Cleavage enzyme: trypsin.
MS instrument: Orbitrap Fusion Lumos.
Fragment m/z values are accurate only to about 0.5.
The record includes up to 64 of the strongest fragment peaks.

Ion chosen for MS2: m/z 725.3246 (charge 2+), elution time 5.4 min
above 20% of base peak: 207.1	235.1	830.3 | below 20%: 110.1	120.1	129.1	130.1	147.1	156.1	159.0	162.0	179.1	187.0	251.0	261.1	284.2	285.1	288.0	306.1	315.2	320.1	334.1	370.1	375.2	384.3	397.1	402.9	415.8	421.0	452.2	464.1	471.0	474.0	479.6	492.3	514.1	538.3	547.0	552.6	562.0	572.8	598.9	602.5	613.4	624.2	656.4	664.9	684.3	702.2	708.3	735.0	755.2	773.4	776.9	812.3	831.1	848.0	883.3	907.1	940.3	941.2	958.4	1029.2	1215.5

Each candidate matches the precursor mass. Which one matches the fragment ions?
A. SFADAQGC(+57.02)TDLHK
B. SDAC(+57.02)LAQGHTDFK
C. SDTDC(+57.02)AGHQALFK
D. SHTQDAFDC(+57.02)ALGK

A
Ion types: b and y; matched: 16 for A, 6 for B, 2 for C and 3 for D.

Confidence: firm
Explained peaks: 110.1 (imm. H) | 120.1 (imm. F) | 129.1 (y1-H2O) | 147.1 (y1) | 207.1 (a2) | 235.1 (b2) | 284.2 (y2) | 288.0 (b3-H2O) | 306.1 (b3) | 397.1 (y3) | 415.8 (y7++) | 421.0 (b4) | 464.1 (a5) | 474.0 (b5-H2O) | 492.3 (b5) | 572.8 (y10++) | 613.4 (y5) | 773.4 (y6) | 812.3 (y7-H2O) | 830.3 (y7) | 831.1 (y7 M+1) | 941.2 (y8-NH3) | 958.4 (y8) | 1215.5 (y11)